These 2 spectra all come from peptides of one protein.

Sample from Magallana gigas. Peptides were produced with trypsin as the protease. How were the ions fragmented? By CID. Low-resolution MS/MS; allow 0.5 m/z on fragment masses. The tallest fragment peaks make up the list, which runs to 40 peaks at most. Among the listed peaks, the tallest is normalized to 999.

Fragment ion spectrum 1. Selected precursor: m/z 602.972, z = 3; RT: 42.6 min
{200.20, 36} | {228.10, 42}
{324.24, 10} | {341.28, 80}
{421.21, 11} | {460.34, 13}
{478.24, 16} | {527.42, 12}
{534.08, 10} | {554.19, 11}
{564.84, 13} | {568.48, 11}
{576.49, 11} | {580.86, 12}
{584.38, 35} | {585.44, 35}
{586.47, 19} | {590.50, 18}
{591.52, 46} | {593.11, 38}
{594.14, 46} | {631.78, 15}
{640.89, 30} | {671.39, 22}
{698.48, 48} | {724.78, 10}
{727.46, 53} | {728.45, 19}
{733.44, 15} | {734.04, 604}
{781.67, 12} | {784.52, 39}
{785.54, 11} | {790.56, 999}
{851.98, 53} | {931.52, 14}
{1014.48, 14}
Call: NLIADEHPESDQIAVR
Confidence in the match: near certain
Fragment annotation: 790.56 is y14++ | 734.04 is y13++ | 341.28 is b3 | 698.48 is y12++ | 228.10 is b2 | 200.20 is a2 | 640.89 is y11++

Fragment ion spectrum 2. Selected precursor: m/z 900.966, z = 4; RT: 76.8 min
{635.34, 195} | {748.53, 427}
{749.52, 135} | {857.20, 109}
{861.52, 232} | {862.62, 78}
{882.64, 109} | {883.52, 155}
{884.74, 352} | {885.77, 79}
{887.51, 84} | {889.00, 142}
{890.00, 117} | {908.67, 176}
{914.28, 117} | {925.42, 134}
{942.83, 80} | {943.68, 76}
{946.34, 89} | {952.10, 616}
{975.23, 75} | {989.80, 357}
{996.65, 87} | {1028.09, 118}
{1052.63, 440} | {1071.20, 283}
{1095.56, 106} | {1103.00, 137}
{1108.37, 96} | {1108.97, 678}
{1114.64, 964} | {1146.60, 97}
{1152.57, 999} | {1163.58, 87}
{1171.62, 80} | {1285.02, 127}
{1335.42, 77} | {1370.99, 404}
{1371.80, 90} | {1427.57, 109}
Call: IFSVVEVGQQLIDERHPQSEEFTALIDELMK
Confidence in the match: near certain
Fragment annotation: 1152.57 is b30+++ | 1114.64 is y29+++ | 1108.97 is b29+++ | 952.10 is b25+++ | 1052.63 is y27+++ | 748.53 is y6 | 1370.99 is b24++ | 989.80 is b26+++ | 1071.20 is b28+++ | 861.52 is y7 | 635.34 is y5 | 749.52 is y6 M+1 | 1285.02 is b22++ | 1028.09 is b27+++ | 914.28 is b24+++ | 1427.57 is b25++ | 1146.60 is b20++ | 1163.58 is y30+++ or y10-NH3 | 862.62 is y7 M+1 | 1335.42 is b23++

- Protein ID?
  Spectrin beta chain (CGI_10013845, K1QFR9).